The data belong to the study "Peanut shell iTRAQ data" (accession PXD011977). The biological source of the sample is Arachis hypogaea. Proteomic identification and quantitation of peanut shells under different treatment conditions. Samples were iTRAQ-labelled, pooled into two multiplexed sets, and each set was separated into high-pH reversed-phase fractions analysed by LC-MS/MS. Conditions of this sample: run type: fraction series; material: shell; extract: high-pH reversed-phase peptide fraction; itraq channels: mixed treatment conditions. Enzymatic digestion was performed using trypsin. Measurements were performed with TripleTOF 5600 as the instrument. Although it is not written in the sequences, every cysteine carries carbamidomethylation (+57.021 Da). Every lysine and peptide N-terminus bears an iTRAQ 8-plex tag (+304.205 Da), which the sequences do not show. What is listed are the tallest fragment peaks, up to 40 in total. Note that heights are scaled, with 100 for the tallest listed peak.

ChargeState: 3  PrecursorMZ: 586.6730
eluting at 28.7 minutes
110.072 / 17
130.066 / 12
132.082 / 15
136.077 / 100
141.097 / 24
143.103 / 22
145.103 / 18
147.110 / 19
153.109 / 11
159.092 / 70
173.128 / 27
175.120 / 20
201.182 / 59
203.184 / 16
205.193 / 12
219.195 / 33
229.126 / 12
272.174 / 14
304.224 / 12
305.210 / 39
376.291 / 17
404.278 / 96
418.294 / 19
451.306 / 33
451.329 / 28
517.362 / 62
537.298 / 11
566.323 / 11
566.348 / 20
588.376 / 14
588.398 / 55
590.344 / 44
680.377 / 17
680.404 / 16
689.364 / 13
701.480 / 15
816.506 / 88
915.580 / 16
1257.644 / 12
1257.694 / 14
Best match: VLALDVYNDK (99%)
Modifications: only the fixed ones
Calculated mass: 1757.0185 Da
Error: -12.1 ppm
Explained intensity: 44%
Backbone bonds with an ion: 8 of 9
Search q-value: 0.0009
Ion assignments:
136.077  immonium Y
404.278  b(1)
816.506  b(5)
517.362  b(2)
588.398  b(3)
305.210  whole tag
566.348  y(2)
680.377  y(3)
915.580  b(6)
701.480  b(4)